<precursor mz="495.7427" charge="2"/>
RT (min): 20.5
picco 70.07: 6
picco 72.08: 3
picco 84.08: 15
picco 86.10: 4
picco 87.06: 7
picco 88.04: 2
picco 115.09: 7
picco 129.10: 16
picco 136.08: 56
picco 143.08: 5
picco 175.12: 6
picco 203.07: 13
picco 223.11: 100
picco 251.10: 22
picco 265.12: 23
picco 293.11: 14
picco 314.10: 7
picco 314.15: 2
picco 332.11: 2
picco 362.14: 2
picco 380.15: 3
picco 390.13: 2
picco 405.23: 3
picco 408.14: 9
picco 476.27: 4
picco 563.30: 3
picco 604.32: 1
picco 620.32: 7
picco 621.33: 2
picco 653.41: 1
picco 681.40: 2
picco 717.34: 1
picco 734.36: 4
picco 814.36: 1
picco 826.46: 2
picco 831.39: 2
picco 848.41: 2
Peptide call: AANNGSAMVR, 90%
Bond coverage: 7 of 9
Protein match: Enhancer of mRNA-decapping protein 4 (Edc4, Q3UJB9)
Position in protein: 151-160
Measured neutral mass: 989.471 Da
Residues whose order the peaks leave open: M8-V9
Peak annotations:
  72.08 Imm-V
  87.06 Imm-N
  115.09 a2
  143.08 b2
  175.12 y1
  405.23 y3
  476.27 y4
  563.30 y5
  620.32 y6
  717.34 y7-NH3
  734.36 y7
  831.39 y8-NH3
  848.41 y8

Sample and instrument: Material from Mus musculus was analysed. Recorded for this sample: material: nuclear extract; extract: GFP-trap immunoprecipitate. Peptides were generated by digestion with trypsin. How were the spectra acquired? On Q Exactive HF-X, using HCD.